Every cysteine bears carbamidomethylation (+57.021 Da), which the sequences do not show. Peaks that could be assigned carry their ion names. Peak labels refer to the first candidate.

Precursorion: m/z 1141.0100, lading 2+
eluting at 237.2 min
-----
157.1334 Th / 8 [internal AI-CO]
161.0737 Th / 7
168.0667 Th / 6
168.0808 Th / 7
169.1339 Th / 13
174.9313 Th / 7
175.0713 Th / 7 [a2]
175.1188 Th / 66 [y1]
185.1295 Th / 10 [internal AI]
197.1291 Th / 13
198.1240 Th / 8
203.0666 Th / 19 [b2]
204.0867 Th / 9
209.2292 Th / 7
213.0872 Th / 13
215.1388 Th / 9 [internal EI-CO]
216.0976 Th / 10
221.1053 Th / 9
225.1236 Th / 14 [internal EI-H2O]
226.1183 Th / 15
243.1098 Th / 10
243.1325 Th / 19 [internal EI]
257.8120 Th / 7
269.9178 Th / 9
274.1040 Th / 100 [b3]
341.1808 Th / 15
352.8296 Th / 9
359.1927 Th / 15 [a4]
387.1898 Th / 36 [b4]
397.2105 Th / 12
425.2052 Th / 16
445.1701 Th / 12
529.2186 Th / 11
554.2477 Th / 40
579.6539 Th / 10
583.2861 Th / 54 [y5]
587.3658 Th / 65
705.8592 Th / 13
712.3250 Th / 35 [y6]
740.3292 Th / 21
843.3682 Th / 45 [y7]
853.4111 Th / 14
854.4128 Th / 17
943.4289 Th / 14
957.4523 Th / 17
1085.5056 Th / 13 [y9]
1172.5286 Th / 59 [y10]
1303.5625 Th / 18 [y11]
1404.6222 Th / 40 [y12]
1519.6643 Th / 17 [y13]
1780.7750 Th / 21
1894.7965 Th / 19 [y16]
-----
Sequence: SDAILDFN[Deamidated]TMSEIMESGYTR [medium, 65%]; SDAILDFNTMSEIMESGYTR as its M+1 isotope [very low, 35%]
Source protein: Metal transporter CNNM4 (CNNM4, Q6P4Q7)
Protein positions: 388-407

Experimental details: This one is from Homo sapiens. Conditions of this sample: material: colon mucosa biopsy (sigmoid); clinical group: healthy control; method: nanoLC C18, Q Exactive Plus, positive DDA, label-free. Digestion protease: trypsin. Fragmentation used: HCD.